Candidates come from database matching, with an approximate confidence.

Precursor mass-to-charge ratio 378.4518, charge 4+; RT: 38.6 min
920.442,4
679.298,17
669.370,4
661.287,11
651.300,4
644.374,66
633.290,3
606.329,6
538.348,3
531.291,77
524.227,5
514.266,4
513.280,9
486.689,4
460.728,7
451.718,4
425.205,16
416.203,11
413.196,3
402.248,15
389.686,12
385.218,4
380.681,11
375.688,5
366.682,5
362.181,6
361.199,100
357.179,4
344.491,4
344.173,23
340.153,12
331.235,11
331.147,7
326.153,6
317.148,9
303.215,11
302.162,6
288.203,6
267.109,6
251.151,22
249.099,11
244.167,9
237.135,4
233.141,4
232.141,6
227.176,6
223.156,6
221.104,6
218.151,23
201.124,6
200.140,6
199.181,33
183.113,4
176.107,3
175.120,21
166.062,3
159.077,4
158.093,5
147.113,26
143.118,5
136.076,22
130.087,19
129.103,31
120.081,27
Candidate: EHFQHVAAPYIAK
Confidence: 0.99
Lower-ranked matches: none
PTMs: none
Bond coverage: 8 of 12
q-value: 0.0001
Source protein: Activity-dependent neuroprotector homeobox protein (ADNP, Q9H2P0)
Neutral mass: 1509.778 Da
Stretches of unproven order: E1-H2, F3-H5, P9-Y10
Ions assigned:
920.442,4 [b8]
679.298,17 [b5]
669.370,4 [unknown]
661.287,11 [b5-H2O]
651.300,4 [a5]
644.374,66 [unknown]
633.290,3 [unknown]
606.329,6 [unknown]
538.348,3 [unknown]
531.291,77 [unknown]
524.227,5 [b4-H2O]
514.266,4 [unknown]
513.280,9 [unknown]
486.689,4 [unknown]
460.728,7 [b8++]
451.718,4 [b8-H2O++]
425.205,16 [b7++]
416.203,11 [b7-H2O++]
413.196,3 [int(HFQ)]
402.248,15 [unknown]
389.686,12 [b6++]
385.218,4 [unknown]
380.681,11 [b6-H2O++]
375.688,5 [unknown]
366.682,5 [unknown]
362.181,6 [unknown]
361.199,100 [unknown]
357.179,4 [unknown]
344.491,4 [unknown]
344.173,23 [unknown]
340.153,12 [b5++]
331.235,11 [y3]
331.147,7 [b5-H2O++]
326.153,6 [unknown]
317.148,9 [unknown]
303.215,11 [unknown]
302.162,6 [unknown]
288.203,6 [unknown]
267.109,6 [b2]
251.151,22 [unknown]
249.099,11 [b2-H2O]
244.167,9 [unknown]
237.135,4 [unknown]
233.141,4 [unknown]
232.141,6 [unknown]
227.176,6 [unknown]
223.156,6 [unknown]
221.104,6 [unknown]
218.151,23 [y2]
201.124,6 [y2-NH3]
200.140,6 [y2-H2O]
199.181,33 [unknown]
183.113,4 [unknown]
176.107,3 [unknown]
175.120,21 [unknown]
166.062,3 [unknown]
159.077,4 [unknown]
158.093,5 [unknown]
147.113,26 [y1]
143.118,5 [unknown]
136.076,22 [immonium Y]
130.087,19 [y1-NH3]
129.103,31 [y1-H2O]
120.081,27 [immonium F]

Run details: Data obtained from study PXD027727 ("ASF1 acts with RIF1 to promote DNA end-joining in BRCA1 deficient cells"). The sample comes from Homo sapiens. Tandem affinity purification-mass spectrometry was used to find proteins bound to RIF1, a DNA end-joining factor acting downstream of 53BP1. SFB-tagged endogenous RIF1 (CRISPR knock-in) was purified from soluble and chromatin fractions of 293T cells. Reverse purifications used overexpressed SFB-tagged ASF1A or ASF1B. Sample details: strain: HEK293T; material: cells; genotype: SFB tag knock-in at endogenous RIF1 N-terminus; treatment: bait: SFB-RIF1; extract: chromatin fraction, tandem affinity purification. Protease used: trypsin. Fragmentation: HCD; instrument: Q Exactive HF.